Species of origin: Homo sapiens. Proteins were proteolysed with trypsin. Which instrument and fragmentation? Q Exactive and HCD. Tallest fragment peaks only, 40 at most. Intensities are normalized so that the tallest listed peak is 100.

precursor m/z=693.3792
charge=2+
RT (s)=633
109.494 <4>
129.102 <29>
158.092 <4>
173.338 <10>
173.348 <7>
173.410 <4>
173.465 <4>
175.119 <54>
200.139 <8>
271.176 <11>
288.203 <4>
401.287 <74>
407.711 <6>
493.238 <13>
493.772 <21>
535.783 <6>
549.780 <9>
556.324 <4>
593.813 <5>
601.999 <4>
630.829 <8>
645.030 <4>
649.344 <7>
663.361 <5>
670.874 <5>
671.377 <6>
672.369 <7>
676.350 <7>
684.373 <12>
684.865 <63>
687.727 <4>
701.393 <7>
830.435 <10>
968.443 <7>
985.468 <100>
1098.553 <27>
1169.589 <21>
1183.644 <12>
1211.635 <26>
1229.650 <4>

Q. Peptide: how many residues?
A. It contains 12 residues.

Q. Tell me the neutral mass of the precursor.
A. The calculation (m/z − 1.00728) × 2 returns 1384.744 Da.

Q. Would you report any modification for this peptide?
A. No, none to report.

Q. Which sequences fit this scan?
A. AKAERENADIIR
How sure: 99%
Close rivals: none found

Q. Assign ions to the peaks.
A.
158.092,y1-NH3
175.119,y1
200.139,b2
271.176,b3
288.203,y2
401.287,y3
493.238,b9^2
493.772,y8^2
549.780,b10^2
556.324,b5
593.813,y10^2
649.344,y11-NH3^2
684.373,parent-H2O^2
684.865,parent-NH3^2
701.393,y6
830.435,y7
968.443,b9-NH3
985.468,b9
1098.553,b10
1169.589,y10-NH3
1183.644,a11
1211.635,b11

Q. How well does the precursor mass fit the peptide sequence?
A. Using the theoretical m/z of 693.3784, one obtains an error of +1.1 ppm.

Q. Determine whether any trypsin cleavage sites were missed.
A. The sequence shows 2: after K2 and R5.

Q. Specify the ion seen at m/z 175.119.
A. The ion y1 gives the peak at m/z 175.119; it corresponds to the last residue (R), charge 1+.